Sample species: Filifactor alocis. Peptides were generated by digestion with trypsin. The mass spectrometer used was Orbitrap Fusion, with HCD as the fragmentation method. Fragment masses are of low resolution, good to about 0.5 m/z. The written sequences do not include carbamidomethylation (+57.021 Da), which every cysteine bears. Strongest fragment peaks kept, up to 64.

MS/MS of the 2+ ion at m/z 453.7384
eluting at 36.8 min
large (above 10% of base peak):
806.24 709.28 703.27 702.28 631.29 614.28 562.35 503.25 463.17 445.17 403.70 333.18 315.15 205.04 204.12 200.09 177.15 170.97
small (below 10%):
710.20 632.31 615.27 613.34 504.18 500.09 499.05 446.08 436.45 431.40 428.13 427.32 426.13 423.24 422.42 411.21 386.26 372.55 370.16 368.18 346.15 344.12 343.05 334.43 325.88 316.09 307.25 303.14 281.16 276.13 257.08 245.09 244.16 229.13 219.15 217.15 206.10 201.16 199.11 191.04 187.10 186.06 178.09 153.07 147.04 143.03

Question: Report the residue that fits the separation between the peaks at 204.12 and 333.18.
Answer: The residue matching the gap of 129.06 is glutamate (E), residue mass 129.04.

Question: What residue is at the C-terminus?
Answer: Lysine (K).

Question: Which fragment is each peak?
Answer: 147.04 [y1 +K], 204.12 [y2 +G], 333.18 [y3 +E], 503.25 [y5 +GI], 631.29 [y6 +Q], 702.28 [y7 +A], 205.04 [b2 +GF], 276.13 [b3 +A], 186.06 [y2-H2O], 315.15 [y3-H2O], 428.13 [y4-H2O], 613.34 [y6-H2O], 614.28 [y6-NH3], 177.15 [a2], 187.10 [y2-NH3 or b2-H2O], 504.18 [y5 isotope], 615.27 [y6-NH3 isotope], 632.31 [y6 isotope]

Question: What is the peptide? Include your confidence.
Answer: GFAQGIEGK 0.99